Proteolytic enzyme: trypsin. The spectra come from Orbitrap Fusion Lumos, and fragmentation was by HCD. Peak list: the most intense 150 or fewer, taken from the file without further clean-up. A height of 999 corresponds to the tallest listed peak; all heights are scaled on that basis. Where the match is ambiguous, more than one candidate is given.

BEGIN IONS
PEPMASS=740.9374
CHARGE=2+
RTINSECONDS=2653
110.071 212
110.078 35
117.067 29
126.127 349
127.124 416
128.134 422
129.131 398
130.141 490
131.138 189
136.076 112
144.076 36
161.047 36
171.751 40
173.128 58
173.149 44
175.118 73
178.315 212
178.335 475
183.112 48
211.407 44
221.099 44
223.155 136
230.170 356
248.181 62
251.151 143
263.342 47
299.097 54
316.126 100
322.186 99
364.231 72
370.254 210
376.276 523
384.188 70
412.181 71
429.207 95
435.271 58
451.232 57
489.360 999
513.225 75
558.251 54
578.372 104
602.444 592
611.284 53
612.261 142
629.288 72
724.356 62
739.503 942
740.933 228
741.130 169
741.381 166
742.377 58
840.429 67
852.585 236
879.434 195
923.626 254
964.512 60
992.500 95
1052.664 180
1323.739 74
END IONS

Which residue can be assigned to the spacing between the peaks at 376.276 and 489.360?
A difference of 113.084 is observed; it matches leucine or isoleucine (L/I), residue mass 113.084.

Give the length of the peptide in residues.
12 residues in total.

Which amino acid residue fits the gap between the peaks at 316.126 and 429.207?
The step is 113.081; leucine or isoleucine (L/I) has residue mass 113.084 and matches it.

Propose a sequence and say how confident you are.
GSGNLEAIHIIK[TMT6plex] [almost certain]

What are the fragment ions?
376.276 (y1), 489.360 (y2), 602.444 (y3), 852.585 (y5), 923.626 (y6), 1052.664 (y7), 316.126 (b4), 429.207 (b5), 558.251 (b6), 629.288 (b7), 879.434 (b9), 299.097 (b4-NH3), 412.181 (b5-NH3), 611.284 (b7-H2O), 612.261 (b7-NH3), 724.356 (b8-H2O), 117.067 (a2), 740.933 (p^2), 223.155 (int IH-CO), 251.151 (int IH), 322.186 (int AIH), 364.231 (int IHI), 435.271 (int AIHI), 451.232 (int EAIH), 110.071 (immonium H), 230.170 (whole tag), 126.127 (tag reporter), 127.124 (tag reporter), 128.134 (tag reporter), 129.131 (tag reporter), 130.141 (tag reporter), 131.138 (tag reporter)

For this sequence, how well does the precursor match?
-0.7 ppm, based on a calculated m/z of 740.9379.

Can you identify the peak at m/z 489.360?
Peak m/z 489.360 -> y2: the last 2 residues (IK), charge 1+.

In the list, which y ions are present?
y1, y2, y3, y5, y6 and y7.